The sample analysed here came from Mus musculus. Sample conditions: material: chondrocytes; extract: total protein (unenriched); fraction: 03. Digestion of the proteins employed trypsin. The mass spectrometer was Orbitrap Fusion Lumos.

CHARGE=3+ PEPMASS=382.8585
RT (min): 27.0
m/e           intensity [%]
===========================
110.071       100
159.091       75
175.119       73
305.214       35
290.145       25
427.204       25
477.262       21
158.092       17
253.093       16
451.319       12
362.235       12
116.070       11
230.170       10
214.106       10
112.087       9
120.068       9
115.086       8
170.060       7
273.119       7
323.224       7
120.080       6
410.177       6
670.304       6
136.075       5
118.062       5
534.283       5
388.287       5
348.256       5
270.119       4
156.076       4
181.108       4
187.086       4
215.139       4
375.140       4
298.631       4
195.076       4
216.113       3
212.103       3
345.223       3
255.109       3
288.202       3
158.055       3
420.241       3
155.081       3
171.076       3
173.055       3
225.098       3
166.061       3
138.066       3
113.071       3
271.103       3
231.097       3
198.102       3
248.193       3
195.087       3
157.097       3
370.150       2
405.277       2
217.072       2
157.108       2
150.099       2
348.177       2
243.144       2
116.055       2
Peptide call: (tmtpro)-GDGWHDR
ID confidence: 99%
Modifications: a TMTpro tag on the N-terminus | Chemical formula: C43[13C]7H72N14[15N]2O15 | Precursor mass error: -0.2 ppm | Intensity explained: 71% | Backbone bonds with an ion: 6 of 6 | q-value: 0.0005 | From protein: Nuclear RNA export factor 1 (Nxf1, Q99JX7) | Taxon: Mus musculus | Residues the ladder does not order: none
Ion assignments:
ion	m/z
Imm-H	110.07
Imm-W	159.09
y1	175.12
tag ion	305.21
y2	290.15
y3	427.20
b2	477.26
y1-NH3	158.09
internal-HD	253.09
b1	362.24
y3++	214.11
Imm-R-NH3	112.09
y2-NH3	273.12
y3-NH3	410.18
y5	670.30
b3	534.28
y4-NH3++	298.63
internal-DG	173.06
internal-HD-CO	225.10
y1-H2O	157.11